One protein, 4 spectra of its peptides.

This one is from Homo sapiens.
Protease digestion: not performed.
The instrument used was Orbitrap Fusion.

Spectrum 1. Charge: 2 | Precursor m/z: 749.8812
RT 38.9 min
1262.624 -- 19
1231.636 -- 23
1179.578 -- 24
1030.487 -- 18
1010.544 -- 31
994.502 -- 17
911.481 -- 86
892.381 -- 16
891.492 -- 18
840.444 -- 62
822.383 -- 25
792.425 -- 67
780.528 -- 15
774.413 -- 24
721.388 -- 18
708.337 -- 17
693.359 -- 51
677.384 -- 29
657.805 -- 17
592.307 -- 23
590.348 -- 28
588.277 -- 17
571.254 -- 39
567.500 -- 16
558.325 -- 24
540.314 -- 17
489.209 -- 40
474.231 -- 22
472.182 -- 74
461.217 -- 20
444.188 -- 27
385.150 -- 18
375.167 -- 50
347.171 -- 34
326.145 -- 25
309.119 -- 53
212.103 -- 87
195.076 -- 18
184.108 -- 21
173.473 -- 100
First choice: NPGGYVAYSKAATVT
Confidence: 99%
Close rivals: none close
Matched peaks:
b2: 212.103
y9: 911.481
b5-NH3: 472.182
y8: 840.444
b4-NH3: 309.119
int. PGGY: 375.167
b5: 489.209
b6-NH3: 571.254
y10: 1010.544
y7: 677.384
y6: 590.348
b4: 326.145
b8: 822.383
b12: 1179.578
int. PGGYV: 474.231
a2: 184.108
b13-H2O: 1262.624
b2-NH3: 195.076
b6: 588.277
b9-NH3: 892.381

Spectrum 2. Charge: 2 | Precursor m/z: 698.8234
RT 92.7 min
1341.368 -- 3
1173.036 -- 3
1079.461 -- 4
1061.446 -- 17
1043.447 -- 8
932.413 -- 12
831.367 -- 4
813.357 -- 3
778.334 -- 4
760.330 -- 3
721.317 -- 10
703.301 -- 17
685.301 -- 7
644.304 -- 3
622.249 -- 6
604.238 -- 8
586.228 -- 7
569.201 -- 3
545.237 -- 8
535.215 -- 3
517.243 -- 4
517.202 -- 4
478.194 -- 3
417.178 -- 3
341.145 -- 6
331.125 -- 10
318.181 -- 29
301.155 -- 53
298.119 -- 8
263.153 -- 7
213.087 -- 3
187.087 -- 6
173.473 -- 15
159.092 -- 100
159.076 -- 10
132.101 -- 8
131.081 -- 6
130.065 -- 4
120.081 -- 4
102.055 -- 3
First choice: SAGDFGSVGATEWL
Confidence: 99%
Close rivals: none close
Matched peaks:
immonium W: 159.092
y2: 318.181
b8-H2O: 703.301
b12-H2O: 1061.446
b11-H2O: 932.413
b8: 721.317
b4: 331.125
b2: 159.076
y1: 132.101
b7-H2O: 604.238
b7: 622.249
a2: 131.081
immonium F: 120.081
b10-H2O: 831.367
b9: 778.334
b6-H2O: 517.202
b12: 1079.461
b5: 478.194
b9-H2O: 760.330
b6: 535.215
immonium E: 102.055
int. TEW: 417.178

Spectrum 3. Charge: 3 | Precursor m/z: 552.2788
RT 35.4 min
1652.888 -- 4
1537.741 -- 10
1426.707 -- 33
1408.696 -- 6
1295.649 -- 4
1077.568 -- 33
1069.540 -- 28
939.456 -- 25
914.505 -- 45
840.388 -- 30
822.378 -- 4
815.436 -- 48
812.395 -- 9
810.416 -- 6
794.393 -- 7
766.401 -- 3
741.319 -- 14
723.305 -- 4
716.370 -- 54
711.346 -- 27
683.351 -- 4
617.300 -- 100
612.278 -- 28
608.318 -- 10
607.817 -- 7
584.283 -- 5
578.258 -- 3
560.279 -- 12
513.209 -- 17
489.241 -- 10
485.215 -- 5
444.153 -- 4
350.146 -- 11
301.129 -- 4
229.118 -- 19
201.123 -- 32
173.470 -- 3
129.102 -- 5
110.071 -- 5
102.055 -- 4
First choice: VEPDHYVVVGAQRDA
Confidence: 99%
Close rivals: none close
Matched peaks:
y6: 617.300
y7: 716.370
y8: 815.436
y9: 914.505
y10: 1077.568
y13: 1426.707
a2: 201.123
b7: 840.388
int. PDHYV: 612.278
int. PDHYVV: 711.346
b8: 939.456
b2: 229.118
int. PDHY: 513.209
b6: 741.319
y5: 560.279
int. PDH: 350.146
y14-H2O: 1537.741
y4: 489.241
y11^2 iso1: 608.318
a7: 812.395
y11^2: 607.817
y13-H2O: 1408.696
immonium H: 110.071
b7-H2O: 822.378
immonium E: 102.055
int. HY: 301.129
b6-H2O: 723.305
b5: 578.258

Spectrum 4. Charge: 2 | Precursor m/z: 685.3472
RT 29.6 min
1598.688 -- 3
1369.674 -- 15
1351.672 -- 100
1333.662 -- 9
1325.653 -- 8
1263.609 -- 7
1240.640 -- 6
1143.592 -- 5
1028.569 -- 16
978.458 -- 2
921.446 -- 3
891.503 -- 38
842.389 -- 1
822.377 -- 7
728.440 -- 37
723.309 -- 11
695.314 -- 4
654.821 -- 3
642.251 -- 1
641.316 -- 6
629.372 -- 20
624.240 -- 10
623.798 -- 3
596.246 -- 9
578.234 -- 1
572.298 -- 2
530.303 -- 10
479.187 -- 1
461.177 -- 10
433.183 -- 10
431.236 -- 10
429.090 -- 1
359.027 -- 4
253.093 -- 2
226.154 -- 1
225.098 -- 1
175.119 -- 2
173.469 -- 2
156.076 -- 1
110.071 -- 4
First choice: EPDHYVVVGAQR
Confidence: 99%
Close rivals: none close
Matched peaks:
y8: 891.503
y7: 728.440
y6: 629.372
y9: 1028.569
b6-H2O: 723.309
b4-H2O: 461.177
y5: 530.303
b5-H2O: 624.240
y4: 431.236
b7-H2O: 822.377
y11: 1240.640
y10: 1143.592
immonium H: 110.071
b8-H2O: 921.446
int. DH: 253.093
y1: 175.119
y10^2: 572.298
b9-H2O: 978.458
b4: 479.187
b5: 642.251
int. DH-CO: 225.098

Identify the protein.
Transferrin receptor protein 1 (TFRC, P02786).

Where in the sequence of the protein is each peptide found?
NPGGYVAYSKAATVT (215-229), VEPDHYVVVGAQRDA (397-411), EPDHYVVVGAQR (398-409), SAGDFGSVGATEWL (454-467).

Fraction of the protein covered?
6% of the protein: 44 of 760 residues.